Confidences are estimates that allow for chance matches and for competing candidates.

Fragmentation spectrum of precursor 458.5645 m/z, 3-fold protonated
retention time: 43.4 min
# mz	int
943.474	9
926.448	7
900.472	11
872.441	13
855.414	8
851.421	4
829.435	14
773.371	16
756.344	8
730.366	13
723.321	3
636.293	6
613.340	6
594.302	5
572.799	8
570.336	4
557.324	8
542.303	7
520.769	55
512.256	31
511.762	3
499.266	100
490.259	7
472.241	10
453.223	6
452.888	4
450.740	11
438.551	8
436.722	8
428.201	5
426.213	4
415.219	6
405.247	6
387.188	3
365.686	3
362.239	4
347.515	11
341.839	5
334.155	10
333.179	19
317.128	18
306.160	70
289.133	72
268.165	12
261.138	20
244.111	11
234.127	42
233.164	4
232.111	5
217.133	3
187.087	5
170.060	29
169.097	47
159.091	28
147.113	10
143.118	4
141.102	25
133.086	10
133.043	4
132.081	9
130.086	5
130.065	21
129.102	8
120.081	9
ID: WFPAVC(cam)AHSK(carb)K
Est. probability: 85%
Lower-ranked matches: none of these, probability 15%
PTMs: carbamidomethylation on C6 and carbamylation on K10 | Formula: C63H92N18O15S | Precursor error: +0.5 ppm | Share of listed intensity explained: 40% | Protein's organism: Homo sapiens | Order not shown by the fragments: S9-K10
What each peak is:
imm(F) 120.081
y1-H2O 129.102
y1-NH3 130.086
imm(C(cam)) 133.043
y1 147.113
imm(W) 159.091
internal PAV 268.165
a2 306.160
b2 334.155
y9^3 347.515
y6^2 387.188
y3 405.247
y7^2 436.722
precursor-NH3^3 452.888
precursor-NH3^3+i 453.223
y8^2 472.241
y9-H2O^2 511.762
y9-NH3^2 512.256
y9^2 520.769
y4 542.303
y10^2 594.302
y5 613.340
internal PAVC(cam)AH 636.293
y6-NH3 756.344
y6 773.371
y7-NH3 855.414
y7 872.441
y8-NH3 926.448
y8 943.474

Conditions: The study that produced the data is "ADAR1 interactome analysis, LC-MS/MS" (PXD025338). The biological source of the sample is Homo sapiens. Sample conditions: strain: HEK-293T; material: cells. Proteins were digested with trypsin. MS instrument: Q Exactive | fragmentation: HCD.